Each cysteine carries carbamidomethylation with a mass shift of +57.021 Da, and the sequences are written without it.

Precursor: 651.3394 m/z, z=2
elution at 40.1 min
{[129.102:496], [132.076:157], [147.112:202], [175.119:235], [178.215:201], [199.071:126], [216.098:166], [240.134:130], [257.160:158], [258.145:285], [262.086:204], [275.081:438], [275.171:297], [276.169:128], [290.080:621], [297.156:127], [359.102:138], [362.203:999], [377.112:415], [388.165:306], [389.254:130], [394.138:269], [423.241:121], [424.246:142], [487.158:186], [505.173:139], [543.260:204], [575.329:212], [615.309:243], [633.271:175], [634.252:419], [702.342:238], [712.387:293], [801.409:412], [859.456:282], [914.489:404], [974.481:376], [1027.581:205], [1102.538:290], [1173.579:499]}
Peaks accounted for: {"175.119": "y1 +R", "276.169": "y2 +T", "389.254": "y3 +L", "575.329": "y4 +W", "712.387": "y5 +H", "859.456": "y6 +F", "974.481": "y7 +D", "1102.538": "y8 +Q", "1173.579": "y9 +A", "543.260": "y8-NH3 2+"}
Rank 1: KAQDFHWLTR
Probability: 99%
Competing matches: none in contention
Modifications: none
Formula: C60H88N18O15
Matched intensity: 24%
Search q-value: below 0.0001
Neutral mass: 1300.664 Da
Likely interfering peptide: NCIIVSPDAGGAK (2+), giving y1 147.112, b2 275.081, y3 275.171, b3 388.165, y7 615.309, y8 702.342, y9 801.409, y10 914.489, y11 1027.581

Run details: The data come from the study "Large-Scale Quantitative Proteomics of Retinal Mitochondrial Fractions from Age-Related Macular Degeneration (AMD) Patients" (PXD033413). Origin (species): Homo sapiens. Recorded for this sample: material: retinal pigment epithelium, organelle-enriched fraction; clinical group: no AMD (Minnesota Grading System stage 1). The proteins underwent trypsin digestion. Recorded on Orbitrap Fusion Lumos.